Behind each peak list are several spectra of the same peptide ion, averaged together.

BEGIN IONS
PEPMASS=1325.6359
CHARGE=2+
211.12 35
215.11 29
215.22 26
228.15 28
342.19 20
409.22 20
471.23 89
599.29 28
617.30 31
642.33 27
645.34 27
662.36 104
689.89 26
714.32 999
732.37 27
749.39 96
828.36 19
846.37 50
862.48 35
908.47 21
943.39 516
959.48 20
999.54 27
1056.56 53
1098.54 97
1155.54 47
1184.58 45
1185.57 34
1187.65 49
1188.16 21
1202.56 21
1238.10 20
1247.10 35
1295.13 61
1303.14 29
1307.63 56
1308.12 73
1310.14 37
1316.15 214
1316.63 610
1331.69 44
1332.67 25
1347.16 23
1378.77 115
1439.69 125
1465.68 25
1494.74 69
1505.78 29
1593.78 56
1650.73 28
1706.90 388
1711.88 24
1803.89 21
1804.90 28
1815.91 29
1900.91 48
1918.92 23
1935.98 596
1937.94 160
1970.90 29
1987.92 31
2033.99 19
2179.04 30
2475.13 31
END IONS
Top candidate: ARNEQDGGDLVYFQ[Deamidated]GHISPGVYAR (firm)
Chemical formula: C116H172N34O38; Calculated monoisotopic mass: 2649.2572 Da; Intensity explained: 50%; Bond coverage: 16 of 23; Protein match: Pyruvate dehydrogenase E1 component (aceE, P0AFG8); Residues: 128-151; Organism: Escherichia coli; Residues the ladder does not order: A1-R2, L10-V11, P19-V21, Y22-R24
What each peak is: b2-NH3 (211.12) | b2 (228.15) | b3 (342.19) | y3 (409.22) | b4 (471.23) | b5 (599.29) | y6-NH3 (645.34) | y6 (662.36) | b6 (714.32) | y7-NH3 (732.37) | y7 (749.39) | b8 (828.36) | y8 (862.48) | b9 (943.39) | y9 (999.54) | y10 (1056.56) | b11 (1155.54) | parent-H2O^2 (1316.63) | y12 (1332.67) | b13 (1465.68) | y16-H2O (1804.90) | b18-H2O (1970.90) | y19-H2O (2033.99)

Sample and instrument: The biological material was derived from Escherichia coli. The method of fragmentation was HCD.